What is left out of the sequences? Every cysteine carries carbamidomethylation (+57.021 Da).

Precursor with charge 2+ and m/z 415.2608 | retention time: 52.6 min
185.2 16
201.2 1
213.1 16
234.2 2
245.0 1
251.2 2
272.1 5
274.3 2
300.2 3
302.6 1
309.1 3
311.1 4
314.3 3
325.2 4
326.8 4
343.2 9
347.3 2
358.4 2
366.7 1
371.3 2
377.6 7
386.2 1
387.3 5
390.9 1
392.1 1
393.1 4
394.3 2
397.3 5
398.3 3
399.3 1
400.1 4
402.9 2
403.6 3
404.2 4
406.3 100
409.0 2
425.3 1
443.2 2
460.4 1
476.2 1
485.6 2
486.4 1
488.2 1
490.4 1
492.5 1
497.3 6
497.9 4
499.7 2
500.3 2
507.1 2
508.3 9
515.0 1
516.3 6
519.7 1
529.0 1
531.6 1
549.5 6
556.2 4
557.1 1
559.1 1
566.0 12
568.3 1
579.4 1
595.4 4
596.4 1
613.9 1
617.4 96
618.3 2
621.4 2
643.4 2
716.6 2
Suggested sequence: LVTEIVR
Estimated probability: 99%
Cleavages seen: 4 of 6
From protein: Glutamyl-aminopeptidase (NWMN_2354, A0A0H3KEZ7)
Species: Staphylococcus aureus
Stretches of unproven order: L1-V2, V6-R7
Peak identities:
m/z 274.3: y2
m/z 387.3: y3
m/z 516.3: y4
m/z 617.4: y5
m/z 213.1: b2
m/z 314.3: b3
m/z 556.2: b5
m/z 185.2: a2
m/z 406.3: p-H2O^2
m/z 557.1: b5 13C
m/z 618.3: y5 13C

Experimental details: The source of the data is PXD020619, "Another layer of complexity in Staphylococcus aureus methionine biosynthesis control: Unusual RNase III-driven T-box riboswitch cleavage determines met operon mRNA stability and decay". Organism(s): Staphylococcus aureus subsp. aureus str. Newman. The peptides result from digestion with trypsin. Fragmentation type: CID. Expect fragment mass errors of up to 0.5 m/z.